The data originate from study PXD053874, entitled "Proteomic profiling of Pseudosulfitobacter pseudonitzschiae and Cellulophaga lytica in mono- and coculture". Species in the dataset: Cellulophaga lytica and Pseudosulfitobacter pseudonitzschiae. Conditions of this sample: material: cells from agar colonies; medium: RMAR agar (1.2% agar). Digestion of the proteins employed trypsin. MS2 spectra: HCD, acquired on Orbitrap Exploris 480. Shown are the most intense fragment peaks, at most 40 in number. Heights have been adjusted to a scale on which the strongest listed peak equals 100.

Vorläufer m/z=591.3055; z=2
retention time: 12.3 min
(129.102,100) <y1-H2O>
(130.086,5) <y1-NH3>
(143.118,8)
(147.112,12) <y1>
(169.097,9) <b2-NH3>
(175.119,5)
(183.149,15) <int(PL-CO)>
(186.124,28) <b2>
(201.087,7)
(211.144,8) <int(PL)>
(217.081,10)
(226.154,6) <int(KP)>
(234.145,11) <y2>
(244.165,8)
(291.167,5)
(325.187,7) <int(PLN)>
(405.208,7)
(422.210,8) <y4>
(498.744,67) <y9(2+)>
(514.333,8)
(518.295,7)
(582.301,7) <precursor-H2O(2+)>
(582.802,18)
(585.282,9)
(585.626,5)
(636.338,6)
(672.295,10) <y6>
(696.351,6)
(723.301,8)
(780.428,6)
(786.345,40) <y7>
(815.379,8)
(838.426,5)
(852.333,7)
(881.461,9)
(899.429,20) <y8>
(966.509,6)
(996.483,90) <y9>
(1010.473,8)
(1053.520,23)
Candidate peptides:
#1 GKPLNSYGMSK | near certain, 99%
Molecular formula: C51H84N14O16S; Monoisotopic mass: 1180.5910 Da; Precursor error: +4.6 ppm; Source protein: DNA topoisomerase (ATP-hydrolyzing) (Celly_2985, F0RCS0); Residues: 438-448; Organism: Cellulophaga lytica; Measured neutral mass: 1180.596 Da
Probable second peptide in the scan: KGDTYVLNGSK/2 at m/z 591.31, with 291.167 y3 | 405.208 y4 | 518.295 y5 | 780.428 y7 | 1053.520 y10